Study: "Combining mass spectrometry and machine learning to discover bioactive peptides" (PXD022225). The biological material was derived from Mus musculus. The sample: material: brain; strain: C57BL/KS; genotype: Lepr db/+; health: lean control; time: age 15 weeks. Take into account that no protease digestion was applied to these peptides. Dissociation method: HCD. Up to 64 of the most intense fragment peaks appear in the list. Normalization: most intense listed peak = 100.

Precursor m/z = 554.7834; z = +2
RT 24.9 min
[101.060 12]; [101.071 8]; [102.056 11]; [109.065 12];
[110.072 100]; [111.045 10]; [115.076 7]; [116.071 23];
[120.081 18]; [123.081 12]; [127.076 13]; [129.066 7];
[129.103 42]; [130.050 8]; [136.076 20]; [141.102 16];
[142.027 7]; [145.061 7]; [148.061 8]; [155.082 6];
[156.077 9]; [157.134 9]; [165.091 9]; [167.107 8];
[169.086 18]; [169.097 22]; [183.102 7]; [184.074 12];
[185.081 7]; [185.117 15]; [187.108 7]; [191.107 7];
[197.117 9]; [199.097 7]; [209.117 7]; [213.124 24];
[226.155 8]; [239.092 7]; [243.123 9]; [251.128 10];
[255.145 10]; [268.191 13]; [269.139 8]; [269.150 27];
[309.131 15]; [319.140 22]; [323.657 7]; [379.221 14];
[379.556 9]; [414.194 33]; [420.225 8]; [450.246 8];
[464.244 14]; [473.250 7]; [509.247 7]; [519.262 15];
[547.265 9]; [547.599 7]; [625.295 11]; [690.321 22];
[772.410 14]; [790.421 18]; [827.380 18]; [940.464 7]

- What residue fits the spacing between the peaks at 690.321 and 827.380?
  Observed 137.059, residue mass 137.059, matched to histidine (H).

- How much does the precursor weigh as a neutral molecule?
  The value is 1107.552 Da, the product of (m/z − 1.00728) and 2.

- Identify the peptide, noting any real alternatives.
  APLHGGGSLHY
Estimated confidence: 99%

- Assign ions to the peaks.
  110.072 [immonium H], 136.076 [immonium Y], 141.102 [a2], 169.097 [b2], 309.131 [int. HGGG], 319.140 [y2], 414.194 [y8 2+], 464.244 [b10 2+], 690.321 [y7], 772.410 [b9-H2O], 790.421 [b9], 827.380 [y8], 940.464 [y9]

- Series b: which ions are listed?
  b2, b9 and b10.

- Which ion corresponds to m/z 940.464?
  The ion observed at m/z 940.464 is y9. It represents the last 9 residues (LHGGGSLHY), charge 1+.